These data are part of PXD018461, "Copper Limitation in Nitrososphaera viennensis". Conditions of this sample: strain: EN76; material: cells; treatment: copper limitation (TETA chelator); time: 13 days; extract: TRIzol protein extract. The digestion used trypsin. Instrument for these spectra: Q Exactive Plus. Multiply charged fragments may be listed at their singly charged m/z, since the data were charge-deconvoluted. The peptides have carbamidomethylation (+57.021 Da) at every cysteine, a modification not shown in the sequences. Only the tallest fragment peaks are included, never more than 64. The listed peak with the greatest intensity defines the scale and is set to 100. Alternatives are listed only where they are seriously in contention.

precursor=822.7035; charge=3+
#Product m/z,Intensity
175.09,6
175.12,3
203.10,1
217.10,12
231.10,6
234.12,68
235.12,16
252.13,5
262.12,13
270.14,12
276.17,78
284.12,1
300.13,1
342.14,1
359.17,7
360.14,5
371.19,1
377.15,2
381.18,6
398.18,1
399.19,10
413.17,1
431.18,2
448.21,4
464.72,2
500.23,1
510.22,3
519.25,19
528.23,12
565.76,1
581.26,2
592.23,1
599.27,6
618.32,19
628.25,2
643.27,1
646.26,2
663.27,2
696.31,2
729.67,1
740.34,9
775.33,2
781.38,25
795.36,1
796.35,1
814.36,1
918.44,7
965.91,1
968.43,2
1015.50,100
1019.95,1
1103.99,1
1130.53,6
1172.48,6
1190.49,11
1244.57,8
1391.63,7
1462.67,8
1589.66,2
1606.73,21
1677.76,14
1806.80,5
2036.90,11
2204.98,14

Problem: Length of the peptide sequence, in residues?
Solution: The peptide has 23 residues.

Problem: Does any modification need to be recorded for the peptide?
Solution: Yes. Modification(s): deamidation on N21.

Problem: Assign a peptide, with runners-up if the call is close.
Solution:
1. NFPATEEAGSAFNDPHYVAGN[+0.9840]TR, probability 99%

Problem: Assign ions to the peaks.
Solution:
* 175.12 = y(1)
* 276.17 = y(2)
* 448.21 = y(4)
* 519.25 = y(5)
* 618.32 = y(6)
* 781.38 = y(7)
* 918.44 = y(8)
* 1015.50 = y(9)
* 1130.53 = y(10)
* 565.76 = y(10) 2+
* 1244.57 = y(11)
* 1391.63 = y(12)
* 696.31 = y(12) 2+
* 1462.67 = y(13)
* 1606.73 = y(15)
* 1677.76 = y(16)
* 1806.80 = y(17)
* 968.43 = y(18) 2+
* 2036.90 = y(19)
* 2204.98 = y(21)
* 262.12 = b(2)
* 359.17 = b(3)
* 795.36 = y(15)-NH3 2+
* 342.14 = b(3)-NH3
* 643.27 = b(6)-NH3
* 965.91 = b(18)-NH3 2+
* 234.12 = a(2)
* 203.10 = internal TE-CO
* 231.10 = internal TE
* 235.12 = internal PH
* 252.13 = internal PAT-H2O
* 270.14 = internal PAT
* 360.14 = internal TEE
* 377.15 = internal FND
* 399.19 = internal PATE
* 431.18 = internal ATEE
* 528.23 = internal PATEE
* 599.27 = internal PATEEA

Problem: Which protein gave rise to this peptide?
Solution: Fructose-1,6-bisphosphate aldolase/phosphatase (fbp, A0A060HR72), residues 242 to 264.

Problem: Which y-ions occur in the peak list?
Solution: y1, y2, y4, y5, y6, y7, y8, y9, y10, y11, y12, y13, y15, y16, y17, y18, y19 and y21.

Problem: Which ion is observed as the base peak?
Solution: mz=1015.50; ion=y(9); description=the last 9 residues (PHYVAGNTR), charge 1+